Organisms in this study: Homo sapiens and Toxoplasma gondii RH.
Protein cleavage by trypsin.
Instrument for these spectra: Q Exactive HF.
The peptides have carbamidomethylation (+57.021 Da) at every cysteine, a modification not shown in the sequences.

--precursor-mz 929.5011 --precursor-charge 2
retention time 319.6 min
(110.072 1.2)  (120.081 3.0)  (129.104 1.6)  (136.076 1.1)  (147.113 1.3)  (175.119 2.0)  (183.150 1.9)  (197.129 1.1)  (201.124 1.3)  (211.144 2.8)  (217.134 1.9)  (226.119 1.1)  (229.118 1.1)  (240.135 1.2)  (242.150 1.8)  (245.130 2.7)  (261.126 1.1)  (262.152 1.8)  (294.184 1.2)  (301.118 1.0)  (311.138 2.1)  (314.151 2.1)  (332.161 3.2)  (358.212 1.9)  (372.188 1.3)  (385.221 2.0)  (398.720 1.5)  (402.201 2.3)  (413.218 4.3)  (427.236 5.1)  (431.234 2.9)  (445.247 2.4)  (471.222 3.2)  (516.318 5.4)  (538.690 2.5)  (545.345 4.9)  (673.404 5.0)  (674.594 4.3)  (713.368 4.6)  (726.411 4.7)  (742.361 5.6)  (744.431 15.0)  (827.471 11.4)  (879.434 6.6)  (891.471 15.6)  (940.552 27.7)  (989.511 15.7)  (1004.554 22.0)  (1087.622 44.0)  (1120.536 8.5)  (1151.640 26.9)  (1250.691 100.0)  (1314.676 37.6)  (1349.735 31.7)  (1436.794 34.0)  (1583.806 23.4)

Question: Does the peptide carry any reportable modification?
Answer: Yes. The peptide carries the following: oxidation on M9.

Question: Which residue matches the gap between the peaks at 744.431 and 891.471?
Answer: Observed 147.040, residue mass 147.035, matched to methionine (M) with oxidation.

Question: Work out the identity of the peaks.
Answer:
y1 +R	175.119
y2 +S	262.152
y5 +GIL	545.345
y6 +Q	673.404
y7 +A	744.431
y8 +M[Oxidation]	891.471
y9 +L	1004.554
y10 +F	1151.640
y11 +Y	1314.676
b2 +LP	211.144
b3 +F	358.212
b4 +S	445.247
y8-CH4SO	827.471
y10-CH4SO	1087.622
y11-CH4SO	1250.691
y13-CH4SO	1436.794
b4-H2O	427.236
a2	183.150
int PFS-H2O	314.151
int PFS	332.161
immonium F	120.081
immonium Y	136.076

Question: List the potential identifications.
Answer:
1. LPFSVYFLM[Oxidation]AQGILSR	99%

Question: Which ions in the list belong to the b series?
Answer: b2, b3 and b4.

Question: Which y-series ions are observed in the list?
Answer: y1, y2, y5, y6, y7, y8, y9, y10 and y11.

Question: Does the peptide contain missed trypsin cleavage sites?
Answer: Zero missed sites.

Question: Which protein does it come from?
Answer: Exonuclease 1 (TGVEG_462964, B9Q6X4, Toxoplasma gondii), residues 323 to 338.